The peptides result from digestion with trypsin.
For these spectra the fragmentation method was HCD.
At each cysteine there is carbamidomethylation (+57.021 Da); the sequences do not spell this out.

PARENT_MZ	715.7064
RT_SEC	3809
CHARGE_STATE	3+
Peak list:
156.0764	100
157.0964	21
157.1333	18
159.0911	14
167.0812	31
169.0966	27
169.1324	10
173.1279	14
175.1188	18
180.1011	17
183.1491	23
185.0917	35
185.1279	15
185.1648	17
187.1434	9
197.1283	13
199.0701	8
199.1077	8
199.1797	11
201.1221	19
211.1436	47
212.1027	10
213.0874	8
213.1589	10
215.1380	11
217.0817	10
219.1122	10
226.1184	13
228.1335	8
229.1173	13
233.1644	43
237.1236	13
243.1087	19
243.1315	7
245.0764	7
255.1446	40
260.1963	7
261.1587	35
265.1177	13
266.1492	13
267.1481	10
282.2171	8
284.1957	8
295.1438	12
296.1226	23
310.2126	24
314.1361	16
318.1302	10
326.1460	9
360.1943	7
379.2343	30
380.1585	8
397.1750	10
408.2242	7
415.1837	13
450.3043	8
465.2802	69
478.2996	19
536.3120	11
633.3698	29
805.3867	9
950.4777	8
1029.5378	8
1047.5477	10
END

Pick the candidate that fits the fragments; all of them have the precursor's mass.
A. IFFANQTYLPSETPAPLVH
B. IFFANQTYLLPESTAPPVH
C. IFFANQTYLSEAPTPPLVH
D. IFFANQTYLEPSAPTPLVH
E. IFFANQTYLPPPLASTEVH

A fits best.

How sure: very strong
Labelled peaks: y1 156.0764; y4 465.2802; a2 233.1644; y2 255.1446; b2 261.1587; internal PAPL 379.2343; y6 633.3698; internal PLV 310.2126; internal PSE-H2O 296.1226; internal PAPLV 478.2996; internal PSE 314.1361; internal PSET 415.1837; internal PAP 266.1492; y5 536.3120; y10 1047.5477; internal SET 318.1302; b7-NH3 805.3867; y10-H2O 1029.5378; b3 408.2242